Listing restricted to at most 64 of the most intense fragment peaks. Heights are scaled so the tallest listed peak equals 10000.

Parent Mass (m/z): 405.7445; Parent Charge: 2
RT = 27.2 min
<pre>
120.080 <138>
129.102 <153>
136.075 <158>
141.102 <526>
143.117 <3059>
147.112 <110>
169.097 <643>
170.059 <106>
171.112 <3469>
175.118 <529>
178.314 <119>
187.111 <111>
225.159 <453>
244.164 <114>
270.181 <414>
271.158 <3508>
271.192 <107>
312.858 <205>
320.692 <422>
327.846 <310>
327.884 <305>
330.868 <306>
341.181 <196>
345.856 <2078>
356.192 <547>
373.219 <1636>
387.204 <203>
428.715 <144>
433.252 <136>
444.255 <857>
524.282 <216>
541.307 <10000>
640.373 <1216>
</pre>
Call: AVVPAPTR (confidence 99%)
Mods: none
Monoisotopic mass: 809.4759 Da
Backbone bonds with an ion: 5 of 7
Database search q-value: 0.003
Observed mass: 809.474 Da
Termini: one end was not made by the enzyme
Order not fixed by the main ion series: A1-V2, P6-T7
Interpreted peaks: 175.118 y1; 373.219 y3; 444.255 y4; 541.307 y5; 271.158 y5++; 640.373 y6; 320.692 y6++; 171.112 b2; 270.181 b3; 356.192 y3-NH3; 524.282 y5-NH3; 143.117 a2; 141.102 internal PA-CO; 169.097 internal PA

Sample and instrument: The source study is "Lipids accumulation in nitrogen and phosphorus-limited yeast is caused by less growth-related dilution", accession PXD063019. Species in the dataset: Yarrowia lipolytica and Rhodotorula toruloides. Conditions of this sample: strain: IFO0880; material: cells; method: label-free data-dependent acquisition, Orbitrap Fusion Lumos. Proteins were digested with trypsin. Precursor fragmentation: HCD.